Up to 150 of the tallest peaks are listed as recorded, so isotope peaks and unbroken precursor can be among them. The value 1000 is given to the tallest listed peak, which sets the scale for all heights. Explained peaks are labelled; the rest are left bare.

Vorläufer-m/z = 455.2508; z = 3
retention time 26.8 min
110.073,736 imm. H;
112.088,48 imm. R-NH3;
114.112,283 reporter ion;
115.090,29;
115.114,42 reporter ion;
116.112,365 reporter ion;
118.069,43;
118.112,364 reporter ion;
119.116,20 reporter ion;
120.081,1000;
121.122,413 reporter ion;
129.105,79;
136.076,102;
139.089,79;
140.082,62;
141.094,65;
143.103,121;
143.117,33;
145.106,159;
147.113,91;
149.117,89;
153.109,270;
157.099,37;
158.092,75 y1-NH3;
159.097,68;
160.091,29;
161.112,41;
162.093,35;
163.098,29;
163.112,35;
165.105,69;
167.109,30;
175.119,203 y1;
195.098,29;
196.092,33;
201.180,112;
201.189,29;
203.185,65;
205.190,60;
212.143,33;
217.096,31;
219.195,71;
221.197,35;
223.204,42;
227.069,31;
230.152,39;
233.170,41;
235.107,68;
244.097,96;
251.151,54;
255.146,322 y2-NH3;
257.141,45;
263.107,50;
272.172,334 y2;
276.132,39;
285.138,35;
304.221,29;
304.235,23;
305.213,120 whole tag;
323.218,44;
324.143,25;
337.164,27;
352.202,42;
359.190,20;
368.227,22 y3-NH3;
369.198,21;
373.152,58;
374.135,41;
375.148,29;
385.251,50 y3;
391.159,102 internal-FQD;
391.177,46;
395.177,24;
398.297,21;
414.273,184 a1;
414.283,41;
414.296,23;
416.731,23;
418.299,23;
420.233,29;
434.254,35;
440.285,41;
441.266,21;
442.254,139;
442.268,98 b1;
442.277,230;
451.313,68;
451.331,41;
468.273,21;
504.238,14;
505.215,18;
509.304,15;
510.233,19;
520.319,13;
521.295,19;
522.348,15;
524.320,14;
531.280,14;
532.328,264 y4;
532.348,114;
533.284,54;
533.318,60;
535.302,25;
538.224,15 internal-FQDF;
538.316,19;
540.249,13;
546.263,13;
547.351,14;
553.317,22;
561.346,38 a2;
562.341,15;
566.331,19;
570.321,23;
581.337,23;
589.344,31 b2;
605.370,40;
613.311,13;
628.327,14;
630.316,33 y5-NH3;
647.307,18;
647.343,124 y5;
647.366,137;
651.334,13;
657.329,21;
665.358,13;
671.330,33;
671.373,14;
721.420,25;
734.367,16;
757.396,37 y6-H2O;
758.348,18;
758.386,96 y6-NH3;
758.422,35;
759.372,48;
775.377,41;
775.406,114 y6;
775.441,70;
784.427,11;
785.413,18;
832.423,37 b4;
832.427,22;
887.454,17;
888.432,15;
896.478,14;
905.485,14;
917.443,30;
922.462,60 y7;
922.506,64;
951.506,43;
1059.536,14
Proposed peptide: [iTRAQ8plex]-HFQDFIPR [firm]
Modified residues: an iTRAQ 8-plex tag on the N-terminus | Mass error: -3.3 ppm | Matched intensity: 43% | Backbone bonds with an ion: 7 of 7 | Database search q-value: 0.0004 | Protein: Transmembrane protein 135 (ANO1, A0ABI7Y8D8) | Species: Felis catus | Precursor neutral mass: 1362.731 Da | Residues the ladder does not order: none

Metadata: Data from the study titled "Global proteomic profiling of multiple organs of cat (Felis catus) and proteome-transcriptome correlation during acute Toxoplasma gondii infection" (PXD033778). Derived from Felis catus. Sample conditions: time: 7 days post-infection. Protease for the digest: trypsin. What were the spectra measured on? TripleTOF 5600.